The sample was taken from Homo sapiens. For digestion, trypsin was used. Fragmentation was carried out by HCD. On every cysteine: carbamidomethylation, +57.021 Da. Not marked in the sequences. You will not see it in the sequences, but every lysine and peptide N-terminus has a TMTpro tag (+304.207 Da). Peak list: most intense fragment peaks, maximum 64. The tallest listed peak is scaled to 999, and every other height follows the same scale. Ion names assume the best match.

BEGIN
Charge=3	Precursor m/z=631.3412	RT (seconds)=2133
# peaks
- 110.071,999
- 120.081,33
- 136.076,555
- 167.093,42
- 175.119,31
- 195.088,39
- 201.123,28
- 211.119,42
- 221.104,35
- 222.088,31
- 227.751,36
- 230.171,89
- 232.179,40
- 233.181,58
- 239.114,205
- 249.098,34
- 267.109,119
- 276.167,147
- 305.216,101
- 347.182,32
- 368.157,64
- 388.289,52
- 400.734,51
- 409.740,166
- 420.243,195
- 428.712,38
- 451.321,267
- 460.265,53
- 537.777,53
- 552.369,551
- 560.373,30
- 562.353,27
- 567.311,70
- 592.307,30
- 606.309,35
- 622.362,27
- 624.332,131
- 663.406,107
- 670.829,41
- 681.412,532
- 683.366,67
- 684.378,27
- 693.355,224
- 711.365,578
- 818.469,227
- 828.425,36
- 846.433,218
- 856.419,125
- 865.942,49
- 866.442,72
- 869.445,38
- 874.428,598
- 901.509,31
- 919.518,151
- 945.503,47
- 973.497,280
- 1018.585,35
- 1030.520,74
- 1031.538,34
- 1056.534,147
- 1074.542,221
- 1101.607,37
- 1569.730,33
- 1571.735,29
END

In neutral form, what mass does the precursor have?
Evaluating 3 × (m/z − 1.00728) gives 1891.002 Da.

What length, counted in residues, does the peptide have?
Peptide length = 11 residues.

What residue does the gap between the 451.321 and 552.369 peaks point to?
A residue mass of 101.048, that of threonine (T), matches the observed gap of 101.048.

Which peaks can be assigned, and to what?
- 451.321: y1 +K
- 552.369: y2 +T
- 681.412: y3 +E
- 818.469: y4 +H
- 409.740: y4^2+
- 919.518: y5 +T
- 460.265: y5^2+
- 1018.585: y6 +V
- 420.243: b1 +N(+0.98)
- 567.311: b2 +F
- 624.332: b3 +G
- 711.365: b4 +S
- 874.428: b5 +Y
- 973.497: b6 +V
- 1074.542: b7 +T
- 606.309: b8^2+ +H
- 670.829: b9^2+ +E
- 663.406: y3-18
- 400.734: y4-18^2+
- 901.509: y5-18
- 693.355: b4-18
- 856.419: b5-18
- 1056.534: b7-18
- 683.366: a4
- 846.433: a5
- 945.503: a6
- 201.123: internal VT
- 211.119: internal TH-28
- 221.104: internal TH-18
- 239.114: internal TH
- 249.098: internal HE-18
- 267.109: internal HE
- 368.157: internal THE
- 110.071: imm H
- 120.081: imm F
- 136.076: imm Y
- 305.216: intact tag

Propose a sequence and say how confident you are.
N(+0.98)FGSYVTHETK (confident)

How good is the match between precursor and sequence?
The calculated m/z is 631.3397, so the error is +2.4 ppm.

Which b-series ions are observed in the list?
b1, b2, b3, b4, b5, b6, b7, b8 and b9.

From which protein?
Dynein light chain 1, cytoplasmic (DYNLL1, P63167), residues 61 to 71; the same sequence is also encoded elsewhere (other genes: 1).